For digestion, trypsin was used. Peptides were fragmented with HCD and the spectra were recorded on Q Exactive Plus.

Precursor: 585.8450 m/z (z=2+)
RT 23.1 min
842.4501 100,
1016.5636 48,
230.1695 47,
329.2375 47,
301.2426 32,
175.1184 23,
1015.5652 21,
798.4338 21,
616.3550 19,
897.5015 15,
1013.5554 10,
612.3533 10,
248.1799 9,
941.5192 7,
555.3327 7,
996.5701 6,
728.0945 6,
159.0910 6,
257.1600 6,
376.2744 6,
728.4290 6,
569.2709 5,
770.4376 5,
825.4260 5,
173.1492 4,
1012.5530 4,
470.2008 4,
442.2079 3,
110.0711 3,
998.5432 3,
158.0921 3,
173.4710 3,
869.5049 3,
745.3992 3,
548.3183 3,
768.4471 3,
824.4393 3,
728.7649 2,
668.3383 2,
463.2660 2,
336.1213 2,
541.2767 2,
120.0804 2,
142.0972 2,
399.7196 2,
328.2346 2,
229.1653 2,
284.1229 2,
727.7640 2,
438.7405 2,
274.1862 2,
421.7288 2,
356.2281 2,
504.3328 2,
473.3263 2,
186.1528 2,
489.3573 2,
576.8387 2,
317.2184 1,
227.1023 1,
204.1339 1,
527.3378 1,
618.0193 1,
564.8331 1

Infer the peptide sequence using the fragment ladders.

From precursor m/z 585.8450 and charge 2+, the neutral mass comes to 1169.675 Da.

y series, read from the C-terminus, starting from water plus a proton (19.018):
y1 175.1184: +156.1006 = R
y2 274.1862: +99.0678 = V
y? 616.3550: +342.1688 = a gap (could be R + W, in either order)
y? 745.3992: +129.0442 = E
y? 842.4501: +97.0509 = P
Delta mass, final y ion to intact peptide (MH+): 328.23 = V with the terminal +229.16

b series | from N-terminus | start H+ (1.007):
b1 329.2375: +328.2302 = V with the terminal +229.16
b3 555.3327: +226.0952 = a gap (could be E + P, in either order)
b4 612.3533: +57.0206 = G
b5 798.4338: +186.0805 = W
b6 897.5015: +99.0677 = V
b7 996.5701: +99.0686 = V
Last b ion to MH+ minus water: 156.10 = R

The assignment is (+229.16)-VPEGWVVR, and calculation gives its mass as 1169.676 Da.

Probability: 0.99
Annotation:
175.1184  y1
274.1862  y2
616.3550  y5
745.3992  y6
842.4501  y7
421.7288  y7^2
329.2375  b1
555.3327  b3
612.3533  b4
798.4338  b5
897.5015  b6
996.5701  b7
158.0921  y1-NH3
257.1600  y2-NH3
356.2281  y3-NH3
824.4393  y7-H2O
825.4260  y7-NH3
301.2426  a1
527.3378  a3
770.4376  a5
869.5049  a6
576.8387  parent-H2O^2
227.1023  int PE
284.1229  int PEG
470.2008  int PEGW
569.2709  int PEGWV
668.3383  int PEGWVV
159.0910  Imm-W
230.1695  tag ion